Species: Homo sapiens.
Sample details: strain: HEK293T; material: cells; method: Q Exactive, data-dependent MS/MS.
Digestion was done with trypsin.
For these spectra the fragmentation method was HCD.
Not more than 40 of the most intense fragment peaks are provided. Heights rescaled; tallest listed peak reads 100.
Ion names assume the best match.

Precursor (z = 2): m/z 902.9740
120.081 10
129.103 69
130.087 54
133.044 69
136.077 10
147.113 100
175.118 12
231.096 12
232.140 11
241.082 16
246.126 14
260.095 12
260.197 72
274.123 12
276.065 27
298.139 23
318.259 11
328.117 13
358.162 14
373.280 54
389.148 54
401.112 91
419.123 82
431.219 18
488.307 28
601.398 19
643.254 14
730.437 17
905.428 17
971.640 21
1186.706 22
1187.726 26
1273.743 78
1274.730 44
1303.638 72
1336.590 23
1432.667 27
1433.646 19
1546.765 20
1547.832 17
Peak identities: 129.103 y1-H2O; 130.087 y1-NH3; 133.044 imm. C(cam); 147.113 y1; 231.096 a2; 241.082 b2-H2O; 246.126 int C(cam)L-CO; 260.197 y2; 274.123 int C(cam)L; 358.162 int EID; 373.280 y3; 401.112 b3-H2O; 419.123 b3; 488.307 y4; 601.398 y5; 730.437 y6; 1186.706 y10; 1273.743 y11; 1432.667 b12
Sequence: EEC(cam)LSSQKLEIDLLK
Chance of being right: 0.99
Precursor mass error: +2.6 ppm; Share of listed intensity explained: 64%; Backbone bonds with an ion: 9 of 14; Taxon: Homo sapiens; Observed mass: 1803.933 Da; Stretches of unproven order: E1-C3, S6-L9